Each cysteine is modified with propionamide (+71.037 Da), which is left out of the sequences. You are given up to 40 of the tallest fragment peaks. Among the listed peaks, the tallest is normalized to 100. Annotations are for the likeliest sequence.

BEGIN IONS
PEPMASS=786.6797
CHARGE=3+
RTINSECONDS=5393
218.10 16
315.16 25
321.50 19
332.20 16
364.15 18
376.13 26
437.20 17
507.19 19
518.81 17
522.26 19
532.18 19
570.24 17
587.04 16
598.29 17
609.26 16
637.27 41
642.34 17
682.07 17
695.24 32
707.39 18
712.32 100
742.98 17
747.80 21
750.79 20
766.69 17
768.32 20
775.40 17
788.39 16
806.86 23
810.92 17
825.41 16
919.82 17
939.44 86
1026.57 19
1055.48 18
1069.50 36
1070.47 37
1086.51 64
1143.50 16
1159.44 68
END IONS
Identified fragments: 712.32 y6, 825.41 y7, 939.44 y8, 1086.51 y9, 532.18 b4, 695.24 b5, 1159.44 b9, 315.16 y3-H2O, 1069.50 y9-NH3, 364.15 internal TDF
Potential peptides:
  CNENYTTDFIFNLYSEEGK (fairly high)
Mods: only the fixed ones | Calculated mass: 2357.0158 Da | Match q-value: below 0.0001 | Organism: Homo sapiens | Residues the ladder does not order: C1-N4, T6-F9, Y14-K19

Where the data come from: Sample: Homo sapiens. Recorded for this sample: material: cerebral cortex; clinical group: chronic traumatic encephalopathy; extract: sarkosyl-insoluble fraction. The peptides result from digestion with trypsin. Spectra were acquired on timsTOF Pro.